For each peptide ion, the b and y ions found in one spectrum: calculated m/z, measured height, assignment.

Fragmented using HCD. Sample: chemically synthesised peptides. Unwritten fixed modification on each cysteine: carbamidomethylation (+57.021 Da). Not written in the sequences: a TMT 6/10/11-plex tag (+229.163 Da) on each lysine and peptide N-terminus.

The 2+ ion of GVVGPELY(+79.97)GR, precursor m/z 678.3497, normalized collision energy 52
175.119;390 y1
232.140;200 y2
287.192;999 b1
386.260;829 b2
475.170;90 y3
485.328;350 b3
542.350;639 b4
588.254;140 y4
768.445;150 b6
814.349;40 y6
871.371;30 y7
970.439;20 y8

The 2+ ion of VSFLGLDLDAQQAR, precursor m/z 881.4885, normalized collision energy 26
175.119;120 y1
246.156;30 y2
329.239;450 b1
374.215;30 y3
416.271;150 b2
502.273;30 y4
563.339;210 b3
573.310;999 y5
676.423;300 b4
688.337;50 y6
733.445;90 b5
801.421;490 y7
846.529;120 b6
916.448;90 y8
961.556;360 b7
1029.532;40 y9
1074.640;40 b8
1086.554;190 y10
1189.667;350 b9
1199.638;80 y11
1346.706;50 y12
1388.762;30 b11
1433.738;200 y13
1587.858;40 b13

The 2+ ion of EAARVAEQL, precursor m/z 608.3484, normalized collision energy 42
132.102;219 y1
260.160;171 y2
329.198;779 b4++
359.213;634 b1
378.732;97 b5++
414.250;219 b6++
430.250;658 b2
478.772;999 b7++
501.287;658 b3
542.801;268 b8++
657.388;49 b4
715.410;73 y6
786.447;122 y7
857.484;585 y8
956.536;97 b7

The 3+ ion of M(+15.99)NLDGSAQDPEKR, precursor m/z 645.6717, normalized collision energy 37
175.119;50 y1
266.692;210 y2++
377.206;10 b1
379.740;999 y4++
532.377;10 y2
536.801;10 y7++
608.828;110 y9++
666.341;10 y10++
719.360;20 b4
758.472;50 y4
779.905;20 y12++
1177.536;20 b9

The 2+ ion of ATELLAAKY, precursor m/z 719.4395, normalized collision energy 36
301.207;460 b1
402.255;240 b2
531.298;979 b3
539.339;420 y2
610.376;500 y3
628.903;380 b8++
644.382;999 b4
681.413;699 y4
757.466;909 b5
794.497;490 y5
828.503;829 b6
899.540;470 b7
907.581;290 y6
1036.624;200 y7
1137.672;330 y8

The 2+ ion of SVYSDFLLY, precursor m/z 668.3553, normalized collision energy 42
182.081;40 y1
295.165;20 y2
317.202;50 b1
416.271;110 b2
579.334;70 b3
666.366;40 b4
781.393;999 b5
928.461;230 b6
1041.545;30 b7